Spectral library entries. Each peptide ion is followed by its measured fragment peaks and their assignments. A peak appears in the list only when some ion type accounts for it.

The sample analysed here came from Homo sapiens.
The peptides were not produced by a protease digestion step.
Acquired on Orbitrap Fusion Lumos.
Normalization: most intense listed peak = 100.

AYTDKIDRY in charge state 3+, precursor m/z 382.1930
136.076 100 Y immonium
182.082 3 y1
189.087 6 internal-TD-28
207.114 44 a2
217.083 5 internal-TD
235.108 3 b2
244.130 6 internal-DK
327.167 3 internal-TDK-18
338.183 19 y2
345.178 2 internal-TDK
453.211 30 y3
513.315 2 internal-KIDR
566.295 74 y4
677.365 17 y5-17
694.390 67 y5
809.418 55 y6
892.458 20 y7-18
910.466 90 y7
1055.519 15 y8-18
1073.529 14 y8
Probability correct: 99%

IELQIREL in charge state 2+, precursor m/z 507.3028
102.055 2 E immonium
132.102 2 y1
215.140 23 a2
242.151 3 internal-LQ
243.135 30 b2
356.219 2 b3
417.247 8 y3
484.278 1 b4
530.332 20 y4
640.381 3 y5-18
641.364 3 y5-17
658.391 33 y5
753.464 2 b6
754.450 2 y6-17
771.475 100 y6
882.509 7 b7
883.497 2 y7-17
900.518 51 y7
Probability correct: 99%

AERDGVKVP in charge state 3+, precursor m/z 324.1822
102.055 5 E immonium
116.071 100 y1
173.093 10 a2
201.088 3 b2
215.140 9 y2
343.235 3 y3
357.189 4 b3
384.262 5 internal-GVKV
401.179 7 internal-ERD
428.226 5 internal-RDGV
458.201 8 internal-ERDG
472.217 6 b4
501.243 5 a5
512.212 3 b5-17
529.238 19 b5
600.312 53 a6
610.296 3 b6-18
628.307 26 b6
738.392 3 b7-18
756.402 22 b7
827.476 4 a8
837.461 8 b8-18
855.471 14 b8
Probability correct: 99%